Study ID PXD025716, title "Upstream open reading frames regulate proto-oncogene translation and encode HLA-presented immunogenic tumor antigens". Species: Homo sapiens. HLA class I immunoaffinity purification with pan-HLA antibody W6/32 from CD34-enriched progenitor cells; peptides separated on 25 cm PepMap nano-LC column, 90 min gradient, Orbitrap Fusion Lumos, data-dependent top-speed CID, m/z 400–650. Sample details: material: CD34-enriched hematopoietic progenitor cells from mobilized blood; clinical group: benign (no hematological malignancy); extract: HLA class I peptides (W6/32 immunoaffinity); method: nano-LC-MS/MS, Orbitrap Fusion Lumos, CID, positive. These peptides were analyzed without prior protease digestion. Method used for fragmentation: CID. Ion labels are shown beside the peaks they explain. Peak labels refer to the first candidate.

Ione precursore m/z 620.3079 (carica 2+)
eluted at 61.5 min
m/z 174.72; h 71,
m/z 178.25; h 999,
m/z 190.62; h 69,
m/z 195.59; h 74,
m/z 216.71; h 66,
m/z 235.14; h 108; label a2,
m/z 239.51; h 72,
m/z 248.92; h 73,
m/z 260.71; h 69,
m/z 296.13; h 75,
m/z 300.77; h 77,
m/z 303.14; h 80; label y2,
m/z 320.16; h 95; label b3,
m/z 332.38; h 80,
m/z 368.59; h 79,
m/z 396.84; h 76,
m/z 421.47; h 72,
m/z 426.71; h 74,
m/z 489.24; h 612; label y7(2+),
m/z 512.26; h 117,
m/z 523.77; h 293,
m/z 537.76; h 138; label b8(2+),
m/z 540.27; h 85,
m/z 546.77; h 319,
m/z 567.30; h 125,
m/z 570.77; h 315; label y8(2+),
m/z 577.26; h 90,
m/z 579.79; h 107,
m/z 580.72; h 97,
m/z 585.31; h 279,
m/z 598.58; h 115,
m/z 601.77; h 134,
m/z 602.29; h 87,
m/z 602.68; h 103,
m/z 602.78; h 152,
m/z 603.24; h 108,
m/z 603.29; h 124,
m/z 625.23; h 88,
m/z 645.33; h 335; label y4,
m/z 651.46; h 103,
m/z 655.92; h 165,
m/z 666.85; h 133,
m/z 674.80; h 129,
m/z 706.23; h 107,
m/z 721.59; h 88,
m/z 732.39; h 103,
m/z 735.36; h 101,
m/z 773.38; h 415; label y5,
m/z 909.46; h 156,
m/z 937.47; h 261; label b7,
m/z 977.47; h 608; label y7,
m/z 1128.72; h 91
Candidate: VYGFQWRHF - 99%
Monoisotopic mass: 1238.5985 Da | Precursor mass error: +2.2 ppm | Matched intensity: 35% | Cleavages seen: 7 of 8 | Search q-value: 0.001 | Protein match: Thymidylate synthase (TYMS, P04818) | Residues: 134-142 | Protein's organism: Homo sapiens | Order not shown by the fragments: W6-R7